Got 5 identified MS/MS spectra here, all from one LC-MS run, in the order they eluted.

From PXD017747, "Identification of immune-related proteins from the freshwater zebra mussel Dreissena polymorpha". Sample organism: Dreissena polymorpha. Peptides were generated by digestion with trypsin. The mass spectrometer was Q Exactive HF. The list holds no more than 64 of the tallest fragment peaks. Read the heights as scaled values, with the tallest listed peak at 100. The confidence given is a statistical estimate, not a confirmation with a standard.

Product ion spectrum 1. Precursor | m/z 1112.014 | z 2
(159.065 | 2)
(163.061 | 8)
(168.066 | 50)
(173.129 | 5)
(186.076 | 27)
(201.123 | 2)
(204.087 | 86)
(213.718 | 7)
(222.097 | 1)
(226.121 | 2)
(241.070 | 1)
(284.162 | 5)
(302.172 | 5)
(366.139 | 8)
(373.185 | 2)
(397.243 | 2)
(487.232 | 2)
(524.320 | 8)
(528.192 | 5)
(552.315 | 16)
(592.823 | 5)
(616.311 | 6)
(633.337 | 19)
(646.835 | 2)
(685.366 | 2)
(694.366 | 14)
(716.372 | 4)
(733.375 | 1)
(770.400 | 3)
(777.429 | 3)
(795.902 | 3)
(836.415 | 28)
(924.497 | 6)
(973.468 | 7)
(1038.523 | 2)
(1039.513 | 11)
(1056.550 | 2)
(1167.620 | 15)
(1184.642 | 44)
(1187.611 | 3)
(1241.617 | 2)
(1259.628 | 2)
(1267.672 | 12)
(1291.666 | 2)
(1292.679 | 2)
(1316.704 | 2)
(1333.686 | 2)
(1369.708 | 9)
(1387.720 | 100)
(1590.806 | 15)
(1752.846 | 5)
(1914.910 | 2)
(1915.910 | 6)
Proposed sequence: SITIHPQFNK, glycosylated (about 1038 Da of glycan, composition uncertain) 90%
Precursor neutral mass: 2222.013 Da
Peaks accounted for:
mz,ion
1387.720,Y1
204.087,HexNAc oxonium
168.066,HexNAc-2H2O oxonium
1184.642,Y0
186.076,HexNAc-H2O oxonium
633.337,y(5)
552.315,b(5)
1590.806,Y2
694.366,Y1^2
366.139,HexHexNAc oxonium
524.320,a(5)
924.497,b(8)
616.311,y(5)-NH3
528.192,Hex2HexNAc oxonium
592.823,Y0^2
173.129,a(2)
1752.846,Y3
302.172,b(3)
284.162,b(3)-H2O
770.400,y(6)
795.902,Y2^2
777.429,b(7)
201.123,b(2)
1914.910,Y4
397.243,b(4)-H2O
373.185,int PQF
226.121,int PQ
487.232,int PQFN

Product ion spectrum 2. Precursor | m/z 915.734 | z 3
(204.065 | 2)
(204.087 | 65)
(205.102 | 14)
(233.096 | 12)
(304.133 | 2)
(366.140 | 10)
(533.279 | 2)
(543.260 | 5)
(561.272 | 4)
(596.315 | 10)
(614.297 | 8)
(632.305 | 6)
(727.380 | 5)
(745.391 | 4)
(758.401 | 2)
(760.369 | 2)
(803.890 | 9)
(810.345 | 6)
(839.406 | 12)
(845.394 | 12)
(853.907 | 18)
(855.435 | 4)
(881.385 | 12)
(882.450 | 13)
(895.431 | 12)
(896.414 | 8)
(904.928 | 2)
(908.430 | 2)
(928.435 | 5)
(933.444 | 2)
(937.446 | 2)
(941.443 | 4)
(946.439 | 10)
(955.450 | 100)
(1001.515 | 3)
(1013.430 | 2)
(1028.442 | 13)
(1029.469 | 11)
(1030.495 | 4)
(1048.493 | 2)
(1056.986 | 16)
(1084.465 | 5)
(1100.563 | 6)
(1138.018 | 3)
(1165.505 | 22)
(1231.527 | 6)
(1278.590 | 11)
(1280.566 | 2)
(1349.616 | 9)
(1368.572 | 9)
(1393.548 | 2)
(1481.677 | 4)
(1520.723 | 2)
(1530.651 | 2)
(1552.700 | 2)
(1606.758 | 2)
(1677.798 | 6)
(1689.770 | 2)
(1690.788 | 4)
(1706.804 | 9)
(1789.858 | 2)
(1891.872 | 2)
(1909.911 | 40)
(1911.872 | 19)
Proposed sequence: TMASGLALHFAGNC[Carbamidomethyl]TR carrying about 1038 Da of N-glycan of unsettled composition 90%
Precursor neutral mass: 2744.180 Da
Peaks accounted for:
mz,ion
955.450,Y1^2
204.087,HexNAc oxonium
853.907,Y0^2
1056.986,Y2^2
205.102,a(2)
882.450,b(9)
233.096,b(2)
366.140,HexHexNAc oxonium
1706.804,Y0
614.297,b(7)-H2O
632.305,b(7)
1100.563,b(11)
727.380,b(8)-H2O
543.260,b(6)-H2O
745.391,b(8)
561.272,b(6)
1138.018,Y3^2
304.133,b(3)
533.279,a(6)

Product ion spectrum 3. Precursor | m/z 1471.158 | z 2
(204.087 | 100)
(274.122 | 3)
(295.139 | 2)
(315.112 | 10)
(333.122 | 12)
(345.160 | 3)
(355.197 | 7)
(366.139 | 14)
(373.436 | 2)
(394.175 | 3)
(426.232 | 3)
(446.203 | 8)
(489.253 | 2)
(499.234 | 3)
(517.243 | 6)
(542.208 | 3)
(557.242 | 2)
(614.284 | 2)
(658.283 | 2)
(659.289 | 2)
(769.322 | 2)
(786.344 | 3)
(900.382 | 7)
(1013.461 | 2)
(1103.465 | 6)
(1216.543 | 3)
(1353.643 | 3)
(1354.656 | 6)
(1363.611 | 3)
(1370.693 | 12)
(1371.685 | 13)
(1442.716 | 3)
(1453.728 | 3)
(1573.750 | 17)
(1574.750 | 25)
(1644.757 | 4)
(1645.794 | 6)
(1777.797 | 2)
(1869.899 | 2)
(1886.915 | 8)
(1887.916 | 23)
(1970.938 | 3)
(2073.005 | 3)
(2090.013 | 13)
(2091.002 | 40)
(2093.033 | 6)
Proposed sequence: ATC[Carbamidomethyl]IAPLFINQTYSC[Carbamidomethyl]K with an N-glycan of about 1054 Da, composition not settled 90%
Precursor neutral mass: 2940.301 Da
Peaks accounted for:
mz,ion
204.087,HexNAc oxonium
366.139,HexHexNAc oxonium
2090.013,Y1
1371.685,y(11)+i
333.122,b(3)
1370.693,y(11)
315.112,b(3)-H2O
1886.915,Y0
446.203,b(4)
900.382,y(7)
517.243,b(5)
394.175,y(3)
499.234,b(5)-H2O
786.344,y(6)
345.160,int C[Carbamidomethyl]IA
274.122,int C[Carbamidomethyl]I
1353.643,y(11)-NH3
557.242,y(4)
1013.461,y(8)
769.322,y(6)-NH3
658.283,y(5)

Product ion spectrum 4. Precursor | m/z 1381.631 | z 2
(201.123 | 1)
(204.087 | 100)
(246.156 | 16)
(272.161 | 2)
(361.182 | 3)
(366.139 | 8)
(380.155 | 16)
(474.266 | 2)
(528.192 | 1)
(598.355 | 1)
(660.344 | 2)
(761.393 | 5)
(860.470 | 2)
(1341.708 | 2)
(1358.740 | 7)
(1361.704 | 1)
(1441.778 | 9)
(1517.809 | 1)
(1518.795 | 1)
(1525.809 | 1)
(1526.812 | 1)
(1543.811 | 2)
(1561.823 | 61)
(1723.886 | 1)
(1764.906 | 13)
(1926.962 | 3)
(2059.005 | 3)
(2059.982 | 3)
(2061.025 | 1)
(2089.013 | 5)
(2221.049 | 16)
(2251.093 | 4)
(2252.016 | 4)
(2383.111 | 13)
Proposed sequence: TVALNVTWIDAR plus an N-glycan near 1404 Da; its composition is open 90%
Precursor neutral mass: 2761.247 Da
Peaks accounted for:
mz,ion
204.087,HexNAc oxonium
1561.823,Y1
246.156,y(2)
1764.906,Y2
366.139,HexHexNAc oxonium
1358.740,Y0
2089.013,Y4
761.393,y(6)
1926.962,Y3
361.182,y(3)
660.344,y(5)
474.266,y(4)
272.161,b(3)
860.470,y(7)
201.123,b(2)
528.192,Hex2HexNAc oxonium
598.355,b(6)

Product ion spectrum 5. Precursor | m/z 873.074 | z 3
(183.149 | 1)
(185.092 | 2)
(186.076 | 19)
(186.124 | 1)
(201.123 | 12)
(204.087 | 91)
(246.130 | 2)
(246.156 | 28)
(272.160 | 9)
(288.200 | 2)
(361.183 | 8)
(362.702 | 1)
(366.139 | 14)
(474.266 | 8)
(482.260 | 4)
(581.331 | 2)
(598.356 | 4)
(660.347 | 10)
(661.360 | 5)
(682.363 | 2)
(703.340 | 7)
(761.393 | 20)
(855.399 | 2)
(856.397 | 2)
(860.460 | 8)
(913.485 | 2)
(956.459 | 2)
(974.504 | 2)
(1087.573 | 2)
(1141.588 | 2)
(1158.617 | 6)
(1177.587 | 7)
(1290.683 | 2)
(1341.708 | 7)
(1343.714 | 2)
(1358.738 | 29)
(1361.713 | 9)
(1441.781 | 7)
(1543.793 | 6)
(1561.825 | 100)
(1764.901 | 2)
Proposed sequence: TVALN[Glycan:HexNAc3Hex4]VTWIDAR at M+1 90%
Modified residues: an N-glycan of composition HexNAc3Hex4 on N5 | Elemental formula: C109H178N20O53 | Precursor neutral mass: 2616.200 Da (M+1 peak) | Stretches of unproven order: T1-V2, A11-R12
Peaks accounted for:
mz,ion
1561.825,Y1
204.087,HexNAc oxonium
1358.738,Y0
246.156,y(2)
761.393,y(6)
186.076,HexNAc-H2O oxonium
366.139,HexHexNAc oxonium
201.123,b(2)
660.347,y(5)
272.160,b(3)
860.460,y(7)
361.183,y(3)
474.266,y(4)
1158.617,y(10)
598.356,b(6)
482.260,b(5)-NH3
974.504,y(8)
1764.901,Y2
581.331,b(6)-NH3
1141.588,y(10)-NH3